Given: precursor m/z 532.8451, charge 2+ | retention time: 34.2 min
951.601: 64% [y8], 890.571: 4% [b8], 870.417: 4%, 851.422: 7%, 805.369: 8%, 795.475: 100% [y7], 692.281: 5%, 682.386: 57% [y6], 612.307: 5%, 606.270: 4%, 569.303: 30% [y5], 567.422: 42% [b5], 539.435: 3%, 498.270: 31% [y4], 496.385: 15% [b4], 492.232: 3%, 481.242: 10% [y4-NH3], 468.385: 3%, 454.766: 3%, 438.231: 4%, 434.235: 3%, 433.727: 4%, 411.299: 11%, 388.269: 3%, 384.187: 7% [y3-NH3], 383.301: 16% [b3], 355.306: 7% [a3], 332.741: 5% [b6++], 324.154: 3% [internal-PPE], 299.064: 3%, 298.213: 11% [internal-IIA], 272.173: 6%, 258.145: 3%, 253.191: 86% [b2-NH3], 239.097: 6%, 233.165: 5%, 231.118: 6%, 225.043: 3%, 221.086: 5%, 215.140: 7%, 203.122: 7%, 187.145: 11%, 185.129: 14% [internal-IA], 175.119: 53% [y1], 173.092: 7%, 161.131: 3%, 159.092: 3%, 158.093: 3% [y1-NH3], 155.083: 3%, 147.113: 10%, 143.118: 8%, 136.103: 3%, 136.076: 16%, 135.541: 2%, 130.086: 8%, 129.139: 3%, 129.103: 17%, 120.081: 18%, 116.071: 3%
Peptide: IK[+28.0313]IIAPPER
Match confidence: probable
PTMs: dimethylation on K2 | Precursor mass error: +0.3 ppm | Cleavages seen: 7 of 8 | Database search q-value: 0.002 | Neutral mass: 1063.676 Da | Order not fixed by the main ion series: P7-E8

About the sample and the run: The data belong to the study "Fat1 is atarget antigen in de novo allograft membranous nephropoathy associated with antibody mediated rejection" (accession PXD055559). Biological source: Homo sapiens. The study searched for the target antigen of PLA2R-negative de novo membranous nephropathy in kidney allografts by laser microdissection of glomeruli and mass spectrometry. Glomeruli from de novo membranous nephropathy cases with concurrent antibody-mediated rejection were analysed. Glomeruli laser-microdissected from 10 µm FFPE kidney sections, heat-extracted, trypsin-digested; nanoLC-ESI-MS/MS on Q Exactive or Orbitrap Exploris 480 with Ultimate 3000 RSLCnano, data-dependent acquisition, label-free. Recorded for this sample: material: kidney allograft glomeruli (laser-microdissected, FFPE). Protein cleavage by trypsin.